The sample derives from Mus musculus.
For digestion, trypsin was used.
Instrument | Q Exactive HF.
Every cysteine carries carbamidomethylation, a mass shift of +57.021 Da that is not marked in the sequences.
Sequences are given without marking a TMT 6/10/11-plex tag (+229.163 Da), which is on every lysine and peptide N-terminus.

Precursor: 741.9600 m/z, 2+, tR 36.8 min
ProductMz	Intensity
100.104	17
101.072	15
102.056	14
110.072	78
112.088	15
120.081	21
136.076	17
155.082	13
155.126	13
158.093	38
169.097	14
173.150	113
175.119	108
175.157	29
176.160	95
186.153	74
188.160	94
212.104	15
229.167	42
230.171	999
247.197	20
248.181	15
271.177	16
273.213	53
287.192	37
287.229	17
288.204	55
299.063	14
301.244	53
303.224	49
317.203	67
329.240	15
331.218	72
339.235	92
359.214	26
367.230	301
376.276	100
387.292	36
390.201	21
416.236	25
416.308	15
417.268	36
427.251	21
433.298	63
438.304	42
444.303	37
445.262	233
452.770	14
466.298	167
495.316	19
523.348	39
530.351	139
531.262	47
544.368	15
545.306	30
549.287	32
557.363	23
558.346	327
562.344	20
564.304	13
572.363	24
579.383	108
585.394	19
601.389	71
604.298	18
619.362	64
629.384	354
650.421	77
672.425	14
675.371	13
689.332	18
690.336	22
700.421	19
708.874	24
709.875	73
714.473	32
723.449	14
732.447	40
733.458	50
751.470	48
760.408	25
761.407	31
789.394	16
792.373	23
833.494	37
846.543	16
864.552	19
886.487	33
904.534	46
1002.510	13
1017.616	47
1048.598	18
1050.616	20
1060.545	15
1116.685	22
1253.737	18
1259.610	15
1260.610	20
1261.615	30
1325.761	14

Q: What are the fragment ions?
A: 376.276: y1 +K | 433.298: y2 +G | 562.344: y3 +E | 1017.616: y8 | 1116.685: y9 +V | 367.230: b1 +H | 466.298: b2 +V | 1050.616: b8 | 339.235: a1 | 438.304: a2 | 102.056: E immonium | 110.072: H immonium | 230.171: intact tag

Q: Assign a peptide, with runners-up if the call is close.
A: HVGVISVEGK
Estimated probability: 0.95

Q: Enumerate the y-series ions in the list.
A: y1, y2, y3, y8 and y9.

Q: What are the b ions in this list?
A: b1, b2 and b8.